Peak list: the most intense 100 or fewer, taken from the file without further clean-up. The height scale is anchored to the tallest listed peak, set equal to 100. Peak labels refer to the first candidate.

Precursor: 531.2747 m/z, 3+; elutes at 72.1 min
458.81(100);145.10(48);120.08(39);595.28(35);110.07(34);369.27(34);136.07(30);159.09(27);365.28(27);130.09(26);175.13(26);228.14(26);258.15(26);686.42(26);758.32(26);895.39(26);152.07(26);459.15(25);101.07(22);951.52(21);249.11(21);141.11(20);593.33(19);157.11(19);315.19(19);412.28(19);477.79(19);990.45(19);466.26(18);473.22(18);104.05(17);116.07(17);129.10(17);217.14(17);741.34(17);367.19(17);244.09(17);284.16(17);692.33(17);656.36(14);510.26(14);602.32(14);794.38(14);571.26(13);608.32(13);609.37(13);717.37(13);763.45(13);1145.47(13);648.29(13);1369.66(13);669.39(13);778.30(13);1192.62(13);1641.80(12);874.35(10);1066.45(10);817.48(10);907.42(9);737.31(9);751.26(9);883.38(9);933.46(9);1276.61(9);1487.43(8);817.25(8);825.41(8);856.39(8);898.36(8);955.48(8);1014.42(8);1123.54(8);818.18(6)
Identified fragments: y5 (595.28) | y6 (758.32) | y7 (895.39) | y10 (1192.62) | y1-NH3 (130.09) | y2-H2O (258.15) | y8-H2O (990.45) | a2 (145.10) | H immonium (110.07) | Y immonium (136.07)
Interpretation: TANIALLHYFDGEK (high)
Chemical formula: C73H110N18O22
Intensity explained: 21%
Bond coverage: 4 of 13
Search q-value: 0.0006
Organism: Corynebacterium glutamicum

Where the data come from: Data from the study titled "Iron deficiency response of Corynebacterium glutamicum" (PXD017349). The sample originates from Corynebacterium glutamicum ATCC 13032. Cells disrupted by bead beating; soluble proteins digested in solution with trypsin; ultrafiltered through a 10 kDa filter; nanoLC-MS/MS shotgun (DDA) and SWATH-MS on a TripleTOF 6600. Proteins were cut into peptides with trypsin. The measurements were made on TripleTOF 6600.